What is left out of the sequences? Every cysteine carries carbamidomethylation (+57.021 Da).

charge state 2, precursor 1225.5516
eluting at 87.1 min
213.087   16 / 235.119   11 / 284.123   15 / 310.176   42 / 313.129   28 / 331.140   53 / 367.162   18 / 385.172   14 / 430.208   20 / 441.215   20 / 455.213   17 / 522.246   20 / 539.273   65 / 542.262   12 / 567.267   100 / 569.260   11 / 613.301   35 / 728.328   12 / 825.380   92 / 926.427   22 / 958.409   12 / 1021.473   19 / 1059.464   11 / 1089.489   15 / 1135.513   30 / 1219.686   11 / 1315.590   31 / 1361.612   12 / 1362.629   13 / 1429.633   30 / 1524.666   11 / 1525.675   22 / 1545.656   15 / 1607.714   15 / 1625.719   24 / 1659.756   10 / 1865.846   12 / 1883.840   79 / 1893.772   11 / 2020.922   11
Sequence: GSWVHPEIDNPEYTPDATMYK 99%
PTMs: none | Monoisotopic mass: 2449.0896 Da | Error: -0.4 ppm | Share of listed intensity explained: 83% | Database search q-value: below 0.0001 | Residues the ladder does not order: G1-W3, P6-D9, P11-E12, Y20-K21
Annotation:
ion	m/z
internal PD	213.087
internal HP	235.119
internal PDA	284.123
y2	310.176
b3-18	313.129
b3	331.140
internal TPDA	385.172
b4	430.208
y3	441.215
internal PEID	455.213
a5	539.273
y4	542.262
b5	567.267
y5	613.301
y6	728.328
y7	825.380
y8	926.427
b9	1021.473
y9	1089.489
b10	1135.513
y11	1315.590
b12	1361.612
y12	1429.633
b13	1524.666
b14-18	1607.714
b14	1625.719
y16	1883.840

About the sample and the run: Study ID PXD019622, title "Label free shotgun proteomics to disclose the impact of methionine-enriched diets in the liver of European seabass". The biological material was derived from Dicentrarchus labrax. The proteins were cleaved with trypsin. Measurements were performed with Q Exactive as the instrument.